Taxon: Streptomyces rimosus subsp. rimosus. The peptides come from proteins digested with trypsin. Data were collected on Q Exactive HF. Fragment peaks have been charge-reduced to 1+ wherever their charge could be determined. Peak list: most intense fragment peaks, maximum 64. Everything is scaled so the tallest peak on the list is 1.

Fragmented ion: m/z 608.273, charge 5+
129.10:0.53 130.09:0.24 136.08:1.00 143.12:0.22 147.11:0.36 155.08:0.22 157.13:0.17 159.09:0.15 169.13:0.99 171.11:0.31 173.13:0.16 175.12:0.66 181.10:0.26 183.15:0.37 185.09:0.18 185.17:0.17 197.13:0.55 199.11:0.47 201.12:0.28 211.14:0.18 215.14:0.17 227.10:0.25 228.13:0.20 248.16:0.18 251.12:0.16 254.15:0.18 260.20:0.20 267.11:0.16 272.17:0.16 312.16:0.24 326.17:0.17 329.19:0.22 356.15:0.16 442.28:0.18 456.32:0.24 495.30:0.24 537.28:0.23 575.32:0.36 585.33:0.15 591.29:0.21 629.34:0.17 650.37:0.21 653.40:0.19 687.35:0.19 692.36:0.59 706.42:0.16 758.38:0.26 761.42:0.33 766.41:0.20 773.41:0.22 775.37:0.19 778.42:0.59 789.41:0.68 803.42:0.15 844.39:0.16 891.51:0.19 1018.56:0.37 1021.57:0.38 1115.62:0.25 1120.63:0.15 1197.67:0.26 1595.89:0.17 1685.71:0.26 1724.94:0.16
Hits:
1) AHGHEPVDC(cam)GPHIYDAVDDYPPFC(cam)LR (0.60)
Neutral mass: 3036.329 Da
Annotation: y1 at 175.12, y5 at 692.36, y6 at 789.41, b15 at 1685.71, imm. Y at 136.08